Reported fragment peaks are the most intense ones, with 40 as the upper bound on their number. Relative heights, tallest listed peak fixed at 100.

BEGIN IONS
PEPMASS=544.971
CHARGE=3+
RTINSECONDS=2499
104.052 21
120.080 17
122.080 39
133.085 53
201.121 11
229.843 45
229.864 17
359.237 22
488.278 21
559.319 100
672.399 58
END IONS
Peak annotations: 359.24 [y3 +AIR], 488.28 [y4 +E], 559.32 [y5 +A], 672.40 [y6 +L], 201.12 [b2 +VT], 104.05 [imm M]
Best match: VTQLTLSSMLAEAIR
Match probability: 90%
Molecular formula: C70H125N19O23S
Calculated mass: 1631.8916 Da
Taxon: Vibrio cholerae
Order not fixed by the main ion series: V1-T2, Q3-M9, A13-R15

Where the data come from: The sample derives from Vibrio cholerae O1 biovar El Tor str. N16961. The sample: material: cell lysate immunoprecipitate; genotype: wild type with empty vector control; treatment: anti-FLAG pull-down; medium: LB; time: mid-log phase. Proteolytic enzyme: trypsin. The instrument was Q Exactive Plus, and the fragmentation method was HCD.